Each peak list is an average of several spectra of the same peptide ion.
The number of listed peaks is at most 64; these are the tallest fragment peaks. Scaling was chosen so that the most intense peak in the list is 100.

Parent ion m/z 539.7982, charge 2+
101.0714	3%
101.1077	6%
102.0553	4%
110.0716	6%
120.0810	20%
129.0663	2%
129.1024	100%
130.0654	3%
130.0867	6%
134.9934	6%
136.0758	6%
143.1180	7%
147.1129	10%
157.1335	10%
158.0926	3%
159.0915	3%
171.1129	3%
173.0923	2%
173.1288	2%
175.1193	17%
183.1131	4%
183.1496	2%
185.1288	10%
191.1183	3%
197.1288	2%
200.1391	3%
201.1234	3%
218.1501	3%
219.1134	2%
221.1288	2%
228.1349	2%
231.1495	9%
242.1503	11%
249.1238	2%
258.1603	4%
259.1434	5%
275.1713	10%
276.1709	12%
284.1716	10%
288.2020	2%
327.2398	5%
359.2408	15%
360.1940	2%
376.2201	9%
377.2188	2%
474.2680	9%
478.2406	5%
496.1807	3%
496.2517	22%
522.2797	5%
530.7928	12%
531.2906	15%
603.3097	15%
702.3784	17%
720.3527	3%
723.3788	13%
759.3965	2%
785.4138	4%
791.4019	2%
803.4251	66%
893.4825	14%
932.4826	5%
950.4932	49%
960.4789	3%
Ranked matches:
- KFTVEDAIR, probability 0.99
Mods: none
Elemental formula: C48H79N13O15
Monoisotopic mass: 1077.5819 Da
Order taken from the database: none
Peak labels: 175.1193: y1; 288.2020: y2; 359.2408: y3; 474.2680: y4; 603.3097: y5; 702.3784: y6; 803.4251: y7; 950.4932: y8; 276.1709: b2; 377.2188: b3; 720.3527: b6; 158.0926: y1-NH3; 785.4138: y7-H2O; 932.4826: y8-H2O; 258.1603: b2-H2O; 259.1434: b2-NH3; 360.1940: b3-NH3; 101.1077: a1; 530.7928: p-H2O++; 531.2906: p-NH3++; 157.1335: int AI-CO; 173.1288: int TV-CO; 183.1131: int TV-H2O; 185.1288: int AI; 201.1234: int TV; 221.1288: int FT-CO; 249.1238: int FT; 102.0553: Imm-E; 120.0810: Imm-F

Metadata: Sample organism: Escherichia coli. The technique used to fragment the peptides was HCD.